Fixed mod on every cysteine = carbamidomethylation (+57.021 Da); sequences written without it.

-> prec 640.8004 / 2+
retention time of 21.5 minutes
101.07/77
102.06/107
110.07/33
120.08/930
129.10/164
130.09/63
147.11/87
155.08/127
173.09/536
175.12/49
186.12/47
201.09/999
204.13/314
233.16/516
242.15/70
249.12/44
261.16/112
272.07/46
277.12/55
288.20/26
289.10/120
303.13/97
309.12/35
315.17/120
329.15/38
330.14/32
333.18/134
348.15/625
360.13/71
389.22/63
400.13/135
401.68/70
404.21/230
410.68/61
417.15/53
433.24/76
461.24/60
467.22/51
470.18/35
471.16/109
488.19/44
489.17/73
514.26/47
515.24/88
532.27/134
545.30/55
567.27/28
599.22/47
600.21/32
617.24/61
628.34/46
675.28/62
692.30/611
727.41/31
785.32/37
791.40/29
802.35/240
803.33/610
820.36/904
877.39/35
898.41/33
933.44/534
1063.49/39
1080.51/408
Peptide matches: {"AEFIQCQAEGK": 0.99}
Formula: C54H85N15O19S
Calculated mass: 1279.5867 Da
Explained intensity: 90%
Observed mass: 1279.586 Da
Order not shown by the fragments: A1-E2
Assignments: imm(Q) = 101.07 | imm(E) = 102.06 | imm(F) = 120.08 | y1-H2O = 129.10 | y1-NH3 = 130.09 | y1 = 147.11 | a2 = 173.09 | y2-H2O = 186.12 | b2 = 201.09 | y2 = 204.13 | int FI-CO = 233.16 | int IQ = 242.15 | int EF-CO = 249.12 | int FI = 261.16 | int EF = 277.12 | int QC = 289.10 | y3-H2O = 315.17 | int QAE = 329.15 | b3-H2O = 330.14 | y3 = 333.18 | b3 = 348.15 | int CQA = 360.13 | int FIQ = 389.22 | y7-H2O++ = 401.68 | y4 = 404.21 | y7++ = 410.68 | int QCQ = 417.15 | a4 = 433.24 | b4 = 461.24 | y8++ = 467.22 | int QCQA = 488.19 | int CQAE = 489.17 | y5-H2O = 514.26 | y5-NH3 = 515.24 | y5 = 532.27 | y6-NH3 = 675.28 | y6 = 692.30 | y7-H2O = 802.35 | y7-NH3 = 803.33 | y7 = 820.36 | b7 = 877.39 | y8 = 933.44 | y9-NH3 = 1063.49 | y9 = 1080.51

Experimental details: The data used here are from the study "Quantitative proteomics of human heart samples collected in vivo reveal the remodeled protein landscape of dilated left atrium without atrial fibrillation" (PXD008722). Sample: Homo sapiens. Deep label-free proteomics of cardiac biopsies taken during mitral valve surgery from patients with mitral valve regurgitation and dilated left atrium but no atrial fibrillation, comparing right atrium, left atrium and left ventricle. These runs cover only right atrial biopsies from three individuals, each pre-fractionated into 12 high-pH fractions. Digestion: trypsin. Run on Q Exactive, fragmented with HCD.